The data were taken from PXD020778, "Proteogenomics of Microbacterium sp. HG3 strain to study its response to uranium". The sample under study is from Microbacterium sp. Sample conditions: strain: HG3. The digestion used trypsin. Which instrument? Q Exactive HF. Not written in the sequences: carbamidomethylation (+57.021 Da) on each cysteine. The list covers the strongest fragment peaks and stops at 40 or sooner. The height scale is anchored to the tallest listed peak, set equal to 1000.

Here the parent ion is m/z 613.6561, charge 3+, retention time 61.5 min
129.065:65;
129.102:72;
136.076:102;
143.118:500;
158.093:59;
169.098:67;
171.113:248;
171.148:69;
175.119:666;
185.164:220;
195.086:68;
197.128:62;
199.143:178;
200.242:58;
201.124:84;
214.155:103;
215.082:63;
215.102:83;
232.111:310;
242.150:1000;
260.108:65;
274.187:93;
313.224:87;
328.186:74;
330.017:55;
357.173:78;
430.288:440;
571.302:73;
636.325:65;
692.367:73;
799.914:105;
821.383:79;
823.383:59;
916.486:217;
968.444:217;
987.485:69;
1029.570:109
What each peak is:
y1 +R	175.119
y2 +V	274.187
y3 +R	430.288
y10²⁺	571.302
y12²⁺ +LE	692.367
b2 +AG	129.065
b3 +I	242.150
y1-NH3	158.093
a3	214.155
int. GI-CO	143.118
int. GI	171.113
int. HG	195.086
int. VD	215.102
int. IVD	328.186
Top hit: AGIVDLEHGIMASDRVR (prob. 90%)
Modifications: none; Molecular formula: C77H131N25O25S; Mass error: -0.2 ppm; Backbone bonds with an ion: 7 of 16; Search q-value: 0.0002; Measured neutral mass: 1837.946 Da; Order not fixed by the main ion series: A1-G2, V4-D5, L6-E7, H8-D14